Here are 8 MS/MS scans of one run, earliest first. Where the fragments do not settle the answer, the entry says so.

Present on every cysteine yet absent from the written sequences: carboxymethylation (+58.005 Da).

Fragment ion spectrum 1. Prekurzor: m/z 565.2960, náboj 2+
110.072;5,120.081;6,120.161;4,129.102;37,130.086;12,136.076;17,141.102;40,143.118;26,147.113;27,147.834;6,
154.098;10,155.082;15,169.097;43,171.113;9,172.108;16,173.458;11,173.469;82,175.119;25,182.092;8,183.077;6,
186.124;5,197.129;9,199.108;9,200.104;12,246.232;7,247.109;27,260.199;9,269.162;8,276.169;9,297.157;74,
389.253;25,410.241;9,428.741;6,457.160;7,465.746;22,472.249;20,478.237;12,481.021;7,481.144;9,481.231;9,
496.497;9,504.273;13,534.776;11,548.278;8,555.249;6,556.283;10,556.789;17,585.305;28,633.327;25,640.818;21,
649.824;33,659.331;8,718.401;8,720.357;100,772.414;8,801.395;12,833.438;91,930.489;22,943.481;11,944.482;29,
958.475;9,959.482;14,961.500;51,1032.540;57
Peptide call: PAQLSEDITR, probability 99%
Error: -0.0 ppm
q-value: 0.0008
Taxon: Homo sapiens
Identified fragments: y1 at 175.119 | y2 at 276.169 | y3 at 389.253 | y4 at 504.273 | y5 at 633.327 | y6 at 720.357 | y7 at 833.438 | y8 at 961.500 | y9 at 1032.540 | b2 at 169.097 | b3 at 297.157 | b4 at 410.241 | y8-18 at 943.481 | y8-17 at 944.482 | y8-18^2 at 472.249 | a2 at 141.102 | a3 at 269.162 | prec-17^2 at 556.789 | internal AQ-28 at 172.108 | internal AQ at 200.104

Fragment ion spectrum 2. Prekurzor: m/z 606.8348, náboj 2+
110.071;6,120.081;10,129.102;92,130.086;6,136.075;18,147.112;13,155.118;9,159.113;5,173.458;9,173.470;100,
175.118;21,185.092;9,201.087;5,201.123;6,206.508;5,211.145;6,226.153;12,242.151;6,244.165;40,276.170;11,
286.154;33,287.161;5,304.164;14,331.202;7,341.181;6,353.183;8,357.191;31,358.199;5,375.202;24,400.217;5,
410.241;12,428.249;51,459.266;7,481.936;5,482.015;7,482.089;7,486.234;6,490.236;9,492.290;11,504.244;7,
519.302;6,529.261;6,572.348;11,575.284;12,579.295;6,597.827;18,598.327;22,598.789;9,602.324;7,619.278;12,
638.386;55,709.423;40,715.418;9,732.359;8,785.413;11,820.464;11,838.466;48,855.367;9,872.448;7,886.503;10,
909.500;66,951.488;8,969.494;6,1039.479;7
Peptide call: [+27.9949]-FKAEAPLPSPK, probability 85%
Error: +0.0 ppm
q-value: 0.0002
Taxon: Homo sapiens
Identified fragments: y1 at 147.112 | y2 at 244.165 | y4 at 428.249 | y6 at 638.386 | y7 at 709.423 | y8 at 838.466 | y9 at 909.500 | y10^2 at 519.302 | b2 at 304.164 | b3 at 375.202 | b4 at 504.244 | b5 at 575.284 | b7 at 785.413 | b9 at 969.494 | y1-18 at 129.102 | y1-17 at 130.086 | y2-18 at 226.153 | y4-18 at 410.241 | b2-18 at 286.154 | b3-18 at 357.191 | b4-18 at 486.234 | b9-18 at 951.488 | a2 at 276.170 | prec-18^2 at 597.827 | prec-17^2 at 598.327 | internal PS at 185.092 | internal AE at 201.087 | internal PL at 211.145 | internal KAEA at 400.217 | immonium F at 120.081

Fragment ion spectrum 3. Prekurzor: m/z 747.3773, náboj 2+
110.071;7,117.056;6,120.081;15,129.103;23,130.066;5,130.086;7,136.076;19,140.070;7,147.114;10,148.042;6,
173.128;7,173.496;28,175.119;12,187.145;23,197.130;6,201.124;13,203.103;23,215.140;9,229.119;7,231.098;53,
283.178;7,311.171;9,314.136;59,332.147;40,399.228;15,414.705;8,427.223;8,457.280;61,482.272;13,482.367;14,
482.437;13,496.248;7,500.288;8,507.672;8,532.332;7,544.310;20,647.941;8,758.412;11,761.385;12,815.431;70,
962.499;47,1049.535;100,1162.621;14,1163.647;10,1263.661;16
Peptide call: TETISFGS[+27.9949]VSPGGVK, probability 85%
Error: -0.6 ppm
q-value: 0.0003
Taxon: Homo sapiens
Identified fragments: y1 at 147.114 | y5 at 457.280 | y6 at 544.310 | y8 at 758.412 | y9 at 815.431 | y10 at 962.499 | y11 at 1049.535 | y12 at 1162.621 | y13 at 1263.661 | b2 at 231.098 | b3 at 332.147 | y1-18 at 129.103 | y1-17 at 130.086 | b3-18 at 314.136 | b4-18 at 427.223 | a2 at 203.103 | internal IS-28 at 173.128 | internal TI-28 at 187.145 | internal TI-18 at 197.130 | internal IS at 201.124 | internal TI at 215.140 | internal PGGV at 311.171 | immonium F at 120.081

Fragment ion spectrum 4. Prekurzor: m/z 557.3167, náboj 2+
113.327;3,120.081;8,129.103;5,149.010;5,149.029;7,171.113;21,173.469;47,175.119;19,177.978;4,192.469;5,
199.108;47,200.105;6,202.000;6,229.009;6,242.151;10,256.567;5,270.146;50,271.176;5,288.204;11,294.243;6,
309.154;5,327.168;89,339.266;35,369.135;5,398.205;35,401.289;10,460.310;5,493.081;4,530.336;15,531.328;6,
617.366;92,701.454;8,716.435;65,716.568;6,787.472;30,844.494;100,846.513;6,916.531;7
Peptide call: [+27.9949]-GLAGAVSELLR, probability 90%
Error: -0.1 ppm
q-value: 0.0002
Taxon: Homo sapiens
Identified fragments: y1 at 175.119 | y2 at 288.204 | y3 at 401.289 | y4 at 530.336 | y5 at 617.366 | y6 at 716.435 | y7 at 787.472 | y8 at 844.494 | b2 at 199.108 | b3 at 270.146 | b4 at 327.168 | b5 at 398.205 | y2-17 at 271.176 | b4-18 at 309.154 | a2 at 171.113 | a3 at 242.151 | internal AGA at 200.105

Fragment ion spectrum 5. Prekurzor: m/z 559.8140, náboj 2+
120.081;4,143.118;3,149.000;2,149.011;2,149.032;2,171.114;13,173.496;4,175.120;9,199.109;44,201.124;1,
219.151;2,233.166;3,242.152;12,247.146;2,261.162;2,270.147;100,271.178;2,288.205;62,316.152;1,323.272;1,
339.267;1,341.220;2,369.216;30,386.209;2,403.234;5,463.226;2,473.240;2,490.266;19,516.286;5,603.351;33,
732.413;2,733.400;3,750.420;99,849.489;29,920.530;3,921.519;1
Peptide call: [+27.9949]-GLAVFISDIR, probability 90%
Error: +0.3 ppm
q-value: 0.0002
Identified fragments: y1 at 175.120 | y2 at 288.205 | y3 at 403.234 | y4 at 490.266 | y5 at 603.351 | y6 at 750.420 | y7 at 849.489 | y8 at 920.530 | b2 at 199.109 | b3 at 270.147 | b4 at 369.216 | b5 at 516.286 | y2-17 at 271.178 | y3-17 at 386.209 | y4-17 at 473.240 | y6-18 at 732.413 | y6-17 at 733.400 | a2 at 171.114 | a3 at 242.152 | a4 at 341.220 | internal IS at 201.124 | internal VF-28 at 219.151 | internal FI-28 at 233.166 | internal VF at 247.146 | internal FI at 261.162 | internal ISD at 316.152 | internal FISD at 463.226 | immonium F at 120.081

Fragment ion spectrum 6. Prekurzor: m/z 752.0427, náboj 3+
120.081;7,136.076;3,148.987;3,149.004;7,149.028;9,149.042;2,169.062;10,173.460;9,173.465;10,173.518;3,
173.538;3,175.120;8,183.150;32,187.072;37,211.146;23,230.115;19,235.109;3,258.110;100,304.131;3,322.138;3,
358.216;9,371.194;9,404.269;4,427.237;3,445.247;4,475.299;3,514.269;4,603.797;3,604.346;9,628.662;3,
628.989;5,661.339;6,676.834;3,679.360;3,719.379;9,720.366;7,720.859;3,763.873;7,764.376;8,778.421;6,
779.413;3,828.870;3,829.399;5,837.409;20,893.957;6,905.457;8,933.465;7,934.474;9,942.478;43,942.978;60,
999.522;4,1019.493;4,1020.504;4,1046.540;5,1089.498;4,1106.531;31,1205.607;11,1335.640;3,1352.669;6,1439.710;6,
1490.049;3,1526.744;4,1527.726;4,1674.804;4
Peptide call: [+27.9949]-SAALPIFSSFVSNWDEATKR, probability 80% or S[+27.9949]AALPIFSSFVSNWDEATKR, probability 10%
Localization is not certain.
Taxon: Homo sapiens
Identified fragments, taking the likeliest candidate: y1 at 175.120 | y3 at 404.269 | y4 at 475.299 | y5 at 604.346 | y6 at 719.379 | y7 at 905.457 | y8 at 1019.493 | y9 at 1106.531 | y10 at 1205.607 | y11 at 1352.669 | y11^2 at 676.834 | y12 at 1439.710 | y12^2 at 720.366 | y13 at 1526.744 | y13^2 at 763.873 | y14^2 at 837.409 | y15^2 at 893.957 | y16^2 at 942.478 | b2 at 187.072 | b3 at 258.110 | b4 at 371.194 | y9-17 at 1089.498 | y11-17 at 1335.640 | y16-18^2 at 933.465 | b2-18 at 169.062 | a3 at 230.115 | internal LP-28 at 183.150 | internal LP at 211.146 | internal FS at 235.109 | internal PIF at 358.216 | internal PIFS at 445.247 | immonium F at 120.081 | y13^2 iso1 at 764.376 | y16^2 iso1 at 942.978 | y8 iso1 at 1020.504

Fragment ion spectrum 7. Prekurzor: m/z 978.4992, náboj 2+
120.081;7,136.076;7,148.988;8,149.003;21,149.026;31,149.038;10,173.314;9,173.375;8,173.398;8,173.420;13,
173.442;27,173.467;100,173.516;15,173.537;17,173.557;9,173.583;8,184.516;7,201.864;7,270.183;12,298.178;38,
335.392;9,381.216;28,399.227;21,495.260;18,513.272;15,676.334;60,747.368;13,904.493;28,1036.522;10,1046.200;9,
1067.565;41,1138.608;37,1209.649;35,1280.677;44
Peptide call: [+27.9949]-VGLTNYAAAYCTGLLLAR, probability 40%
Identified fragments: y8 at 904.493 | y9 at 1067.565 | y10 at 1138.608 | y11 at 1209.649 | y12 at 1280.677 | b3 at 298.178 | b4 at 399.227 | b5 at 513.272 | b6 at 676.334 | b7 at 747.368 | b4-18 at 381.216 | b5-18 at 495.260 | a3 at 270.183 | immonium Y at 136.076

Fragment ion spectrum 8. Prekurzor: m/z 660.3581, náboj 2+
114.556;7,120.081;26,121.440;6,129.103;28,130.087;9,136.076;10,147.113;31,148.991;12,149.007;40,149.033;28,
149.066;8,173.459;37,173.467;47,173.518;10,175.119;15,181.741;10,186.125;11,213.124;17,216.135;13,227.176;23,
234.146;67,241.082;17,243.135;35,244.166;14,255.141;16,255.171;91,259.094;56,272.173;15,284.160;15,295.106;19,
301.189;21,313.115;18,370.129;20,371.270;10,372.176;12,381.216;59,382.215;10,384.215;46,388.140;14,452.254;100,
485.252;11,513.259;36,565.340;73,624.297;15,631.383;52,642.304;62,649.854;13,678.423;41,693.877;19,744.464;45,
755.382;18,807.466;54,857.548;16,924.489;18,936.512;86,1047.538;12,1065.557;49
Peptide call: [+27.9949]-LLEEEIIAFSK, probability 90%
Error: -0.3 ppm
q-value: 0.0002
Taxon: Homo sapiens
Identified fragments: y1 at 147.113 | y2 at 234.146 | y3 at 381.216 | y4 at 452.254 | y5 at 565.340 | y6 at 678.423 | y7 at 807.466 | y8 at 936.512 | y9 at 1065.557 | b2 at 255.171 | b3 at 384.215 | b4 at 513.259 | b5 at 642.304 | b6 at 755.382 | y1-18 at 129.103 | y1-17 at 130.087 | y2-18 at 216.135 | y9-18 at 1047.538 | b5-18 at 624.297 | a2 at 227.176 | internal EE-18 at 241.082 | internal LE at 243.135 | internal EE at 259.094 | internal EEE-18 at 370.129 | internal LEE at 372.176 | internal EEE at 388.140 | immonium F at 120.081

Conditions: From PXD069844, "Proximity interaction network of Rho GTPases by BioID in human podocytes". The sample is from Homo sapiens. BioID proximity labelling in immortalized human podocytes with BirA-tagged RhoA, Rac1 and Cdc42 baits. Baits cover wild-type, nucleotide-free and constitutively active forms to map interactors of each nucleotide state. Sample details: material: immortalized podocytes, streptavidin pulldown; treatment: BioID bait Cdc42; genotype: wild type. The peptides result from digestion with trypsin. Acquisition was done on Orbitrap Fusion.